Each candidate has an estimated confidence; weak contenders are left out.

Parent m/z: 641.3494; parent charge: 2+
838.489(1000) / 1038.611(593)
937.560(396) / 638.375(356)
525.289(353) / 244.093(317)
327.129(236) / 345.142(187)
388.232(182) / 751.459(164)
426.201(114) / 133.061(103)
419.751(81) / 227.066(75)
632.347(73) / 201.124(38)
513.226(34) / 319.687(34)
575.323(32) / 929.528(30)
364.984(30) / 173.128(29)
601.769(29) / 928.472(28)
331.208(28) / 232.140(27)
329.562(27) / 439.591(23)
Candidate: DQTVSILHGVGR (0.99)
Mods: none
Mass error: +0.4 ppm
Explained intensity: 94%
Protein match: Cell cycle checkpoint protein RAD17 isoform X1 (LOC113498911, A0A7E5W2W6)
Protein's organism: Trichoplusia ni
Neutral mass: 1280.684 Da
Order not shown by the fragments: D1-Q2, G11-R12
Assignments: 232.14 (y2); 331.21 (y3); 388.23 (y4); 525.29 (y5); 638.38 (y6); 319.69 (y6^2+); 751.46 (y7); 838.49 (y8); 419.75 (y8^2+); 937.56 (y9); 1038.61 (y10); 244.09 (b2); 345.14 (b3); 575.32 (y11-NH3^2+); 227.07 (b2-NH3); 327.13 (b3-H2O); 426.20 (b4-H2O); 513.23 (b5-H2O); 632.35 (prec-H2O^2+); 173.13 (TV-CO internal); 201.12 (TV internal)

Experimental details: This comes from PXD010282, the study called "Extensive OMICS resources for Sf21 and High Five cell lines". The study's record names Spodoptera frugiperda and Trichoplusia ni. Conditions of this sample: strain: High Five; material: cells; extract: tryptic peptides, high pH reversed-phase prefractionated; method: MaxQuant Andromeda peak list, HCD FTMS. The proteins were cleaved with trypsin. These are deconvoluted peaks, so an ion of higher charge, the precursor included, can appear at its 1+ m/z.